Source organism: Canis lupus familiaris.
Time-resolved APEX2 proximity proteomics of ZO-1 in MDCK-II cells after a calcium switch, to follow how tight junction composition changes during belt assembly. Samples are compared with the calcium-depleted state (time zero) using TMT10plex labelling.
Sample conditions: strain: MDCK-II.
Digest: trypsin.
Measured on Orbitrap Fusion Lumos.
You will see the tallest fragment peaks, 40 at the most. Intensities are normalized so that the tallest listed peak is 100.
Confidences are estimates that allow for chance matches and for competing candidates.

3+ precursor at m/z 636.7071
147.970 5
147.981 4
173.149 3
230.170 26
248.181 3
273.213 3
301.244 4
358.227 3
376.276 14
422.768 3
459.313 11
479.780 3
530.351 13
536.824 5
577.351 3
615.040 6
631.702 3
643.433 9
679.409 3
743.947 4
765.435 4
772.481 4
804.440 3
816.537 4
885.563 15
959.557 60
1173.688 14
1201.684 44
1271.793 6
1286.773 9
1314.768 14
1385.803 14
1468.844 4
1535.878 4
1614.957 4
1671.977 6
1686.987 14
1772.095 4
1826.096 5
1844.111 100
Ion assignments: [(376.276, "y1 +K(+229.16)"), (358.227, "b1 +(+229.16)-Q"), (422.768, "b3++ +K(+229.16)E"), (959.557, "b4 +D"), (536.824, "b5++ +L"), (1201.684, "b6 +E"), (1314.768, "b7 +L"), (1385.803, "b8 +A"), (459.313, "y2-CH4SO"), (530.351, "y3-CH4SO"), (643.433, "y4-CH4SO"), (772.481, "y5-CH4SO"), (885.563, "y6-CH4SO"), (1468.844, "b9-CH4SO"), (816.537, "a3"), (1173.688, "a6"), (1286.773, "a7"), (230.170, "cleaved tag")]
Candidate: (+229.16)-QK(+229.16)EDLELAM(+15.99)K(+229.16), probability 0.99
Modified residues: a TMT 6/10/11-plex tag on the N-terminus, a TMT 6/10/11-plex tag on K2, oxidation on M9 and a TMT 6/10/11-plex tag on K10; Theoretical neutral mass: 1907.1006 Da; Error: -0.6 ppm; Intensity explained: 58%; Bond coverage: 8 of 9; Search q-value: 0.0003; Protein's organism: Canis lupus; Measured neutral mass: 1907.099 Da